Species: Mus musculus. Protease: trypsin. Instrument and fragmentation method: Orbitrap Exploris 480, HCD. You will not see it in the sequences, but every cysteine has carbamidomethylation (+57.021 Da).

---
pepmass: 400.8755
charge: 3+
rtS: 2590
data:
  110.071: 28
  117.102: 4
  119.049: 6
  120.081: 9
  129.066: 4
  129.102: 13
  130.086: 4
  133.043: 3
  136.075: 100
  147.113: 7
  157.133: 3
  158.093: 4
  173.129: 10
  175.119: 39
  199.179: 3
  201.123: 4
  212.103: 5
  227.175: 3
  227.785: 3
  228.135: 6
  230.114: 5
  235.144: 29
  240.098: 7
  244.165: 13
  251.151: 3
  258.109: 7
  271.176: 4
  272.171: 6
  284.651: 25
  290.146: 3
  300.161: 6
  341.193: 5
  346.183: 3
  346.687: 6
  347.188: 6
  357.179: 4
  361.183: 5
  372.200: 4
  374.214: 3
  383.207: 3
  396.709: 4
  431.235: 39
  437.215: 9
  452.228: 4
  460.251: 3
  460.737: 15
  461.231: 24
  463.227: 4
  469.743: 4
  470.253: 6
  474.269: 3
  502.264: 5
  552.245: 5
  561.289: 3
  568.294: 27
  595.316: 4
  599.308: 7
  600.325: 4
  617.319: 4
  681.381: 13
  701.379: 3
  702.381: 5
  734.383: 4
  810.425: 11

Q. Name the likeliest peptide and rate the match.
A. YVQELHGAQR
Posterior probability: 99%

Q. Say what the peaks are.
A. 110.071 (Imm-H), 129.066 (int GA), 136.075 (Imm-Y), 158.093 (y1-NH3), 175.119 (y1), 228.135 (int VQ), 230.114 (int QE-CO), 235.144 (a2), 240.098 (int QE-H2O), 251.151 (int LH), 258.109 (int QE), 284.651 (y5^2), 341.193 (y6^2), 357.179 (int VQE), 374.214 (y3), 396.709 (y7-H2O^2), 431.235 (y4), 437.215 (int ELHG), 460.737 (y8-H2O^2), 461.231 (y8-NH3^2), 469.743 (y8^2), 568.294 (y5), 681.381 (y6), 810.425 (y7)

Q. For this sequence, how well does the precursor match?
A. From the calculated m/z, 400.8755, an error of 0.0 ppm follows.